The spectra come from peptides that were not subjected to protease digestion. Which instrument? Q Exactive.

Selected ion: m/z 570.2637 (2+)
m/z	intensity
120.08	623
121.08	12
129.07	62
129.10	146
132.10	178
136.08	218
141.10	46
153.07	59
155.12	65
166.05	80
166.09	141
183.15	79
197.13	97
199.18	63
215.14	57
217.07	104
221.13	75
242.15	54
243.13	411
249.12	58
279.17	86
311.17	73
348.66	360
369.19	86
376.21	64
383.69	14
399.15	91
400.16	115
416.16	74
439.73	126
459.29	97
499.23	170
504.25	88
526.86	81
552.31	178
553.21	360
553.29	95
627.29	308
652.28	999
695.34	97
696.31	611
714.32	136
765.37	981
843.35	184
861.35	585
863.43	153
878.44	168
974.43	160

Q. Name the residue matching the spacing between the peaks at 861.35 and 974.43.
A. The two peaks differ by 113.08; this matches leucine or isoleucine (L/I), residue mass 113.08.

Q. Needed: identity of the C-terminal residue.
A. Phenylalanine, F.

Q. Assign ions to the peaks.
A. 120.08 [Imm-F], 121.08 [Imm-F 13C], 166.09 [y1], 279.17 [y2], 348.66 [b6-H2O++], 400.16 [b3], 499.23 [b4], 627.29 [b5], 696.31 [b6-H2O], 714.32 [b6], 843.35 [b7-H2O], 861.35 [b7], 974.43 [b8]

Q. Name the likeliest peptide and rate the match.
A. HFDVQSM(+15.99)LF
Probability correct: 99%

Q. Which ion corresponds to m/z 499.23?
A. At m/z 499.23 the ion is b4, which denotes the first 4 residues (HFDV), charge 1+.

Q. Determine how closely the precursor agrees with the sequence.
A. From the calculated m/z, 570.2631, an error of +1.0 ppm follows.